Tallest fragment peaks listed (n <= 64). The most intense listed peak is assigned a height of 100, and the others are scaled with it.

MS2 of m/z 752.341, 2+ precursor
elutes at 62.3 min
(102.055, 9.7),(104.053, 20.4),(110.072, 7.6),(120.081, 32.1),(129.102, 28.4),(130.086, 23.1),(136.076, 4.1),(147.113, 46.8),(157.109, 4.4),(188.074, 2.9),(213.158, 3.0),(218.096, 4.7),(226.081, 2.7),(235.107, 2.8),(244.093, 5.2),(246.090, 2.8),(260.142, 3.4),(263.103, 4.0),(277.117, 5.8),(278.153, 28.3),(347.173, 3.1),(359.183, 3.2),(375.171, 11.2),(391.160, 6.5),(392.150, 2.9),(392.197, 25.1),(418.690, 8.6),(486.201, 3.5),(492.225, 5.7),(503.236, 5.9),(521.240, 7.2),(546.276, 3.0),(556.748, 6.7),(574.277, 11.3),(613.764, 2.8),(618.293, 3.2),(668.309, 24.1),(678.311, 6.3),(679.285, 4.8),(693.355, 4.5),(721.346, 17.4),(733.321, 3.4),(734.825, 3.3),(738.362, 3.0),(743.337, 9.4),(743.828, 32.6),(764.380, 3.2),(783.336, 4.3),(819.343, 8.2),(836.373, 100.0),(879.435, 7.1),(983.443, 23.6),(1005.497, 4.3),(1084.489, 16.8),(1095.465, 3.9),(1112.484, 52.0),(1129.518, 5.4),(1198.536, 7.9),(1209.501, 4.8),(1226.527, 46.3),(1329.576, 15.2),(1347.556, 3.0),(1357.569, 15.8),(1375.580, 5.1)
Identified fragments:
  147.11 y(1)+
  278.15 y(2)+
  392.20 y(3)+
  521.24 y(4)+
  668.31 y(5)+
  783.34 y(6)+
  359.18 b(3)+
  503.24 b(5)+
  574.28 b(6)+
  721.35 b(7)+
  836.37 b(8)+
  418.69 b(8)++
  983.44 b(9)+
  492.23 b(9)++
  1112.48 b(10)+
  556.75 b(10)++
  1226.53 b(11)+
  613.76 b(11)++
  1357.57 b(12)+
  679.29 b(12)++
  129.10 y(1)-H2O+
  130.09 y(1)-NH3+
  260.14 y(2)-H2O+
  375.17 y(3)-NH3+
  819.34 b(8)-NH3+
  1095.47 b(10)-NH3+
  1209.50 b(11)-NH3+
  693.36 a(7)+
  1084.49 a(10)+
  1198.54 a(11)+
  1329.58 a(12)+
  743.34 prec-H2O++
  743.83 prec-NH3++
  218.10 int(NM-CO)
  226.08 int(EN-H2O)
  235.11 int(FD-CO)
  244.09 int(EN)
  246.09 int(NM)
  263.10 int(FD)
  277.12 int(FE)
  391.16 int(FEN)
  102.06 immonium E
  104.05 immonium M
  120.08 immonium F
Call: RMAGSAFDFENMK
Chance of being right: 99%
Mods: none
Intensity explained: 90%
Backbone bonds with an ion: 9 of 12
Measured neutral mass: 1502.667 Da

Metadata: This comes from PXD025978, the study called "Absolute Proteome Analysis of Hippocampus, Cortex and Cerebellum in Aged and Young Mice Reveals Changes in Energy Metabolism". Sample species: Mus musculus. The sample: strain: C57BL/10J; extract: SDS lysate, MED FASP LysC and trypsin digest. Protease used: trypsin. Setup: Q Exactive HF, HCD.